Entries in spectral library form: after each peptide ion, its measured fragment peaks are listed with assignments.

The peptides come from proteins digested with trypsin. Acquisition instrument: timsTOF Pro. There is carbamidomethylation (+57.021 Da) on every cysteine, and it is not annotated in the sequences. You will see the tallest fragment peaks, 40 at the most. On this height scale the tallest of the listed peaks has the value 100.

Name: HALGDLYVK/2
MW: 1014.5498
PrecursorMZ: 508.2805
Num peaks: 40
318.7910 20
356.7130 11
388.7590 11
408.7240 21
431.1960 15
447.7820 15
470.2620 9
476.2200 51 b5-H2O
494.2340 50 b5
497.1560 14
513.2800 12
518.2670 21
520.2340 14
522.3570 26
558.2700 11
562.2910 11
577.3220 12
579.3240 63 a6
587.2540 23
589.2980 21 b6-H2O
596.3020 10
605.3230 13
607.3180 80 b6
616.4250 9
637.3490 11 y5
657.0730 15
657.2990 28
677.3530 19 y6-NH3
694.3740 17 y6
732.3910 13
742.3840 100 a7
755.3840 17
770.3820 72 b7
772.3760 10
807.4610 47 y7
840.3680 27
869.4370 20 b8
878.4900 37 y8
896.3620 29
1015.5610 80
Confidence: confident, 99%

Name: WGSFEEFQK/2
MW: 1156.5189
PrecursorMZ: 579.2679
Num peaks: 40
253.0870 11
268.1080 13
388.1650 10
408.7790 13
415.1700 15
422.2430 13 y3
475.6830 12
537.2110 21
545.3140 9
547.7360 14
551.2760 11 y4
552.2880 22
561.7460 17
562.2440 47
570.7510 52 parent-NH3++
571.2530 73 parent-NH3++ 13C
591.2190 11
598.2960 11
662.3060 21 y5-H2O
680.3250 16 y5
681.3080 53
691.2700 10
709.3380 10
718.2620 12
720.2610 21
809.8200 11
827.3790 57 y6
896.4110 23 y7-H2O
914.4160 84 y7
917.5030 16
953.4100 28 y8-H2O
958.4730 9
959.3780 11
960.4000 16
971.4420 100 y8
993.4350 12
994.4380 12
1009.4040 15
1026.4540 10
1104.4620 17
Confidence: confident, 99%

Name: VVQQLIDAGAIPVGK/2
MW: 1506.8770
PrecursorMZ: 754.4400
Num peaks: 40
353.1820 21
400.2530 65 y4
425.2600 8
455.2620 13 b4
482.2570 8
515.3420 8
550.3250 10 b5-H2O
568.3440 47 b5
606.3570 8
641.3930 12 y7
642.3920 24
655.3650 17 y13++
680.3910 8
681.4270 26 b6
709.4530 8
712.4300 34 y8
762.4220 8
765.4130 12
780.3870 11
782.4100 10
827.4560 81 y9
847.4700 13
867.4790 25 b8
893.4630 9
924.4950 9 b9
924.5630 15
940.5390 100 y10
967.5040 8
995.5450 25 b10
1053.6250 40 y11
1073.6210 19
1109.6080 14
1139.6860 9
1162.5590 9
1181.6860 15 y12
1183.6801 16
1292.7280 28 y13-NH3
1408.8170 19 y14
1409.7690 10
1490.8361 34
Confidence: confident, 99%

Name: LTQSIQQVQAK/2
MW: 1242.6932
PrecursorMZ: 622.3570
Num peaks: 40
299.1280 12
325.1840 15 b3-H2O
329.1910 26
346.2100 12 y3
352.1490 13
412.2180 21 b4-H2O
430.2260 17 b4
440.2110 17
466.2340 11
487.6040 15
492.2430 14
494.6430 16
506.2800 15 y9-H2O++
543.3090 13 b5
555.2720 13
559.2710 11
563.6180 14
573.3300 15 y5
591.8240 11
601.3040 12
613.3400 22 parent-H2O++
683.3680 41
685.3740 15
701.3890 73 y6
703.4140 29
744.4030 21
755.4020 11
762.4090 13
768.2340 13
785.4070 14
799.4370 17 b7
814.4720 12 y7
815.4710 40
866.4550 14
901.5080 100 y8
1008.5070 15
1029.5710 69 y9
1111.6190 44
1130.6090 35 y10
1244.6790 95
Confidence: confident, 99%

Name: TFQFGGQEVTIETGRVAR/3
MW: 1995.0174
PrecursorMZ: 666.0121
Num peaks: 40
249.1210 13 b2
277.1180 6
377.1730 12 b3
394.7160 6 y7++
423.1970 6 int. FQF
501.1970 8
501.7850 14 y9++
541.3160 9 y5-NH3
551.3180 6 y10++
560.2780 7
577.6360 12
615.8440 15 y11++
630.2490 8
660.0040 6 parent-H2O+++
680.1470 9
680.3730 10
737.3920 19
743.3000 8
784.8640 8
802.9220 11
830.4390 6
852.4200 9
858.5040 6
874.9570 20
897.4840 5
985.5440 7 y9-NH3
1002.5510 8 y9
1083.4100 7
1099.5031 7
1415.7469 49 y13
1472.7670 76 y14
1619.8470 100 y15
1654.9510 19
1713.8480 13
1730.8760 75 y16-NH3
1747.9041 71 y16
1894.9620 9 y17
2219.1660 7
2433.6951 10
2626.3611 8
Confidence: confident, 99%